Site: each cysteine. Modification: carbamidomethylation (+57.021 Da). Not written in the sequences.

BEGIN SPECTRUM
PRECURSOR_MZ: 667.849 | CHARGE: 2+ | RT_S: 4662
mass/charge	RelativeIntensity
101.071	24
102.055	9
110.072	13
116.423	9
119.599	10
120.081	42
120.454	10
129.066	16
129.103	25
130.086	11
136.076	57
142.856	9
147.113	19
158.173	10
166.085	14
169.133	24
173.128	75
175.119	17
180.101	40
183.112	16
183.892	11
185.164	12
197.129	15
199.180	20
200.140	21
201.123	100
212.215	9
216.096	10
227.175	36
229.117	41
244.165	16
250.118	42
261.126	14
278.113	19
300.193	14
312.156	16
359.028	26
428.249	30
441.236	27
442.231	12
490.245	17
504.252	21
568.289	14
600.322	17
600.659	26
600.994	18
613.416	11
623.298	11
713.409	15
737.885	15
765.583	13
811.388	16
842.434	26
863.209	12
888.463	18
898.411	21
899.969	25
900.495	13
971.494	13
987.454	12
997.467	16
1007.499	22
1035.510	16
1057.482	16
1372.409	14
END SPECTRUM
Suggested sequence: TVVM(ox)GDLLIDDK (prob. 99%)
Calculated monoisotopic mass: 1333.6799 Da
Taxon: Mus musculus
Order not fixed by the main ion series: T1-V2, D6-L8, I9-D11
Labelled peaks: y1 = 147.113; y4 = 490.245; y8 = 888.463; y9 = 1035.510; b2 = 201.123; b3 = 300.193; b5 = 504.252; y1-H2O = 129.103; y1-NH3 = 130.086; b2-H2O = 183.112; a2 = 173.128

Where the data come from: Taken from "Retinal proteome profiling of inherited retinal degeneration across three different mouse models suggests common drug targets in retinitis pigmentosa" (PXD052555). The sample comes from Mus musculus. Conditions of this sample: material: retina; genotype: Pde6b rd10 homozygous; health: retinitis pigmentosa model; time: postnatal day 38; setting: dark rearing to postnatal day 28, then cyclic light rearing for 9 days; sex: female. The protease used was trypsin. Recorded with HCD fragmentation (instrument: Q Exactive).